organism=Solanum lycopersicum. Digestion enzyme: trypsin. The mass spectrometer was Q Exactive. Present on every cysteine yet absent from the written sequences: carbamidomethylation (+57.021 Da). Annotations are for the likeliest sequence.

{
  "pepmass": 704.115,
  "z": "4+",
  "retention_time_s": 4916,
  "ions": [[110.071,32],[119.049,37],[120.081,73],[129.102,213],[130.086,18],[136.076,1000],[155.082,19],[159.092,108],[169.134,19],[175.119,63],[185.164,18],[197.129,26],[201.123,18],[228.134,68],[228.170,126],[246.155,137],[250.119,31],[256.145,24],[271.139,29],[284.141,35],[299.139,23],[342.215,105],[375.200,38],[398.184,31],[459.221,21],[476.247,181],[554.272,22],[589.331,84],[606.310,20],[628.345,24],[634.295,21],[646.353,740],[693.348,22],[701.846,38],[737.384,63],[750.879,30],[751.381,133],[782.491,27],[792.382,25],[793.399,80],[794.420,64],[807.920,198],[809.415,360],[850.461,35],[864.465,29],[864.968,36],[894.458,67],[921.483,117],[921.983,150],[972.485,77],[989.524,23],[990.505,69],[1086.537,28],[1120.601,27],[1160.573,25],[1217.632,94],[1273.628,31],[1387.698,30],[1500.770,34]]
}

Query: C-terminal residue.
R (arginine).

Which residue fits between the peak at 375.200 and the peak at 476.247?
The distance between the peaks is 101.047, which fits the residue mass of threonine (T), 101.048.

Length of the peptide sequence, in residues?
Peptide length = 25 residues.

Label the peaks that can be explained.
y1 +R at 175.119 | y2 +A at 246.155 | y3 +E at 375.200 | y4 +T at 476.247 | y5 +L at 589.331 | y6 +G at 646.353 | y7 +Y at 809.415 | y8 +Y at 972.485 | y9 +N at 1086.537 | b2 +VK at 228.170 | b3 +N at 342.215 | b13(2+) at 701.846 | b14(2+) +V at 751.381 | b15(2+) +L at 807.920 | b16(2+) +L at 864.465 | b17(2+) +N at 921.483 | y4-NH3 at 459.221 | y6-H2O at 628.345 | LN internal at 228.134 | PW-CO internal at 256.145 | PW internal at 284.141 | NPW internal at 398.184 | PNVDAH internal at 634.295 | immonium H at 110.071 | immonium Y at 136.076 | immonium W at 159.092 | b16(2+) 13C at 864.968 | b17(2+) 13C at 921.983

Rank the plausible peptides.
VKNPWPNVDAHSGVLLNYYGLTEAR 0.99

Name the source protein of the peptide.
Citrate synthase (LOC101249011, A0A3Q7EHA9), residues 400 to 424.

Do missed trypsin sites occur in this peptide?
1 left uncut: after K2.